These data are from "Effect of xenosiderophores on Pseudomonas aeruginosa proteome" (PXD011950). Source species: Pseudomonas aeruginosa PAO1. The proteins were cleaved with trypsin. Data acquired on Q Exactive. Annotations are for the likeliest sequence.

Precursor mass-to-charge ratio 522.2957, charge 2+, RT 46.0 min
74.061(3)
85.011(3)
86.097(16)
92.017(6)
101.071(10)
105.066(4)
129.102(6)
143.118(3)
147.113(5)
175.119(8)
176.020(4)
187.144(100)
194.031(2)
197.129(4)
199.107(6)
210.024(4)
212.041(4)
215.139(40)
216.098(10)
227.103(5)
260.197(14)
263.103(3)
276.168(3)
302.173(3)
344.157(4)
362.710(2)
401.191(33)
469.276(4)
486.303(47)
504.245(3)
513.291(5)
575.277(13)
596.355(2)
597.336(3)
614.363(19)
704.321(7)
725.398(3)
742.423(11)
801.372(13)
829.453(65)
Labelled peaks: 175.119 = y1 +R, 276.168 = y2 +T, 486.303 = y4 +PL, 614.363 = y5 +Q, 742.423 = y6 +Q, 829.453 = y7 +S, 215.139 = b2 +TL, 302.173 = b3 +S, 469.276 = y4-NH3, 596.355 = y5-H2O, 597.336 = y5-NH3, 725.398 = y6-NH3, 362.710 = y6-H2O++, 197.129 = b2-H2O, 74.061 = a1, 187.144 = a2, 513.291 = precursor-H2O++, 216.098 = int SQ, 344.157 = int SQQ, 86.097 = imm L/I, 101.071 = imm Q
Interpretation: TLSQQPLTR
Estimated confidence: 0.99
Chemical formula: C44H78N14O15 | Calculated mass: 1042.5771 Da | Cleavages seen: 6 of 8 | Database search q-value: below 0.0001